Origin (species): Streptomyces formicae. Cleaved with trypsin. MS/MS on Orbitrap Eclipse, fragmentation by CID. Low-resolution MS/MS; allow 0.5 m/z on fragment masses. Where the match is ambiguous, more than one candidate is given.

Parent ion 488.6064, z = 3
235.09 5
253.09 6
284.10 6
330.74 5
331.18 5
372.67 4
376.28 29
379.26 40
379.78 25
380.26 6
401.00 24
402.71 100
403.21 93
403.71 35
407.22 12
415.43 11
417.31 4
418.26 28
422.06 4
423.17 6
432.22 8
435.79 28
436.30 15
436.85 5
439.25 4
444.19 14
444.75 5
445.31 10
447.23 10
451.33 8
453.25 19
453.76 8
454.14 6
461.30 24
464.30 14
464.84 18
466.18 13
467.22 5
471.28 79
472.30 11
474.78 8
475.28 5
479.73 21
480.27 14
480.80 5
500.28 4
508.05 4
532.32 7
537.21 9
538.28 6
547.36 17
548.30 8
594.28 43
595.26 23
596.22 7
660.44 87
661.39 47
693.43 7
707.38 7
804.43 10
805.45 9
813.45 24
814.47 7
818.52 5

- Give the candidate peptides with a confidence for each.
  [TMTpro]-LEIPLGAMC[Carbamidomethyl]R
Assignment confidence: 0.99
Alternative assignments: none in contention

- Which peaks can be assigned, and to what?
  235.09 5 unknown
253.09 6 unknown
284.10 6 unknown
330.74 5 unknown
331.18 5 unknown
372.67 4 unknown
376.28 29 unknown
379.26 40 b4²⁺
379.78 25 unknown
380.26 6 unknown
401.00 24 unknown
402.71 100 y7²⁺
403.21 93 unknown
403.71 35 unknown
407.22 12 unknown
415.43 11 unknown
417.31 4 unknown
418.26 28 b1
422.06 4 unknown
423.17 6 unknown
432.22 8 unknown
435.79 28 b5²⁺
436.30 15 unknown
436.85 5 unknown
439.25 4 unknown
444.19 14 unknown
444.75 5 unknown
445.31 10 unknown
447.23 10 unknown
451.33 8 unknown
453.25 19 unknown
453.76 8 unknown
454.14 6 unknown
461.30 24 unknown
464.30 14 b6²⁺
464.84 18 unknown
466.18 13 y3
467.22 5 y3 iso1
471.28 79 unknown
472.30 11 unknown
474.78 8 unknown
475.28 5 unknown
479.73 21 unknown
480.27 14 unknown
480.80 5 unknown
500.28 4 unknown
508.05 4 unknown
532.32 7 unknown
537.21 9 y4
538.28 6 unknown
547.36 17 b2
548.30 8 b2 iso1
594.28 43 y5
595.26 23 unknown
596.22 7 unknown
660.44 87 b3
661.39 47 b3 iso1
693.43 7 unknown
707.38 7 y6
804.43 10 y7
805.45 9 unknown
813.45 24 unknown
814.47 7 unknown
818.52 5 unknown